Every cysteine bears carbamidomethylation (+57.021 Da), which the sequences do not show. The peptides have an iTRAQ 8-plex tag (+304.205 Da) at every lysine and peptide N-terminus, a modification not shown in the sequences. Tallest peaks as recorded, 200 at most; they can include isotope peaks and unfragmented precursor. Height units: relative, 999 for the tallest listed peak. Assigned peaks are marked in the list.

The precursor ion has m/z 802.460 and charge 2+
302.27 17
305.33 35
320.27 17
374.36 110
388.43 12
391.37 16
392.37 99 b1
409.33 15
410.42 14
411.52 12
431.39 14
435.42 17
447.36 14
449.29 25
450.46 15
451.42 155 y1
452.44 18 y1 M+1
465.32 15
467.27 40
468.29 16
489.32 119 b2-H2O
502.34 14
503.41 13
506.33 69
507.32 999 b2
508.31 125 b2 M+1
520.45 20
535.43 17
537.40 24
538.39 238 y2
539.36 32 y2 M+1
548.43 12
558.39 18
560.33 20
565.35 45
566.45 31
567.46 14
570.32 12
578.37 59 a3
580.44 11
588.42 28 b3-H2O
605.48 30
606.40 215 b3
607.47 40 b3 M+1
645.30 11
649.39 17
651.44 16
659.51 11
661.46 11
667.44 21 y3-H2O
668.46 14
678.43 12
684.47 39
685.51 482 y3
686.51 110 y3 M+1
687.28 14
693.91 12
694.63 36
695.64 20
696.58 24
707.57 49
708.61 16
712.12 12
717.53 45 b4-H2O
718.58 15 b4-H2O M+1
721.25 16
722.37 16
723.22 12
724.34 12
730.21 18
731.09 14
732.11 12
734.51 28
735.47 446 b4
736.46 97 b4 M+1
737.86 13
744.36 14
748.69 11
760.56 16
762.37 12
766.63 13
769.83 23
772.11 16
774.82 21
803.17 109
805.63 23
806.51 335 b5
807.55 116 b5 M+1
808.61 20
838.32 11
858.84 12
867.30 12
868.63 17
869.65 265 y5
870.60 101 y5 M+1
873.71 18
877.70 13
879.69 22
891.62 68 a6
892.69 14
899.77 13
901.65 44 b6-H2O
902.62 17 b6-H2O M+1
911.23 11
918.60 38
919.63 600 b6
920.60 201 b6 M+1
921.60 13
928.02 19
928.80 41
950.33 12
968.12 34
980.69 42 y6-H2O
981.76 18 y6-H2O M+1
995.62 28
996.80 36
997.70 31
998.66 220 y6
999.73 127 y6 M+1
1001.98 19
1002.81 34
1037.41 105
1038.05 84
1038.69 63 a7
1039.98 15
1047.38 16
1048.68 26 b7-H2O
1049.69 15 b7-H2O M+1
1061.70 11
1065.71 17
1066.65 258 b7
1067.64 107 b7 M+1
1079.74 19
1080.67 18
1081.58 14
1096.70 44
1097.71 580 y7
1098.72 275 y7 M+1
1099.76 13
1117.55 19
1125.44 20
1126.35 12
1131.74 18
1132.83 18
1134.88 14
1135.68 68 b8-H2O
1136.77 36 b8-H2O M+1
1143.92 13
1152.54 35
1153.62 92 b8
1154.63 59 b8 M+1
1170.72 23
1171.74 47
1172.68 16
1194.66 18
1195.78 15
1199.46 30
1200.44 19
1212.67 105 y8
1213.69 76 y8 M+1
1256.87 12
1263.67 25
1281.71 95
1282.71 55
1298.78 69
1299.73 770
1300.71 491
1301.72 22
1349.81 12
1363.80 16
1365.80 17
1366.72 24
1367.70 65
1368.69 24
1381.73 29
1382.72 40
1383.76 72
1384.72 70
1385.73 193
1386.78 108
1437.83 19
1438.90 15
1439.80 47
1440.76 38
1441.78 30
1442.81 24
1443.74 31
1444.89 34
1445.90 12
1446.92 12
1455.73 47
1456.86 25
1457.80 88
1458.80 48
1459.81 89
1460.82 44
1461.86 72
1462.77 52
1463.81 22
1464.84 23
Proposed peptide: SDVEAIFSK
Reliability: secure, 99%
Modifications: only the fixed ones
Share of listed intensity explained: 56%
Backbone bonds with an ion: 8 of 8
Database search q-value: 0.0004
Protein match: Heterogeneous nuclear ribonucleoprotein C (Hnrnpc, G3V9R8)
Position in protein: 31-39
Order taken from the database: none

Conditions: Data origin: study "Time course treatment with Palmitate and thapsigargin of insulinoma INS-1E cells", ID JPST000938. This one is from Rattus rattus. Digestion protease: trypsin. Fragmentation was carried out by CID, with LTQ Orbitrap Velos as the instrument. Fragment masses are of low resolution, good to about 0.5 m/z.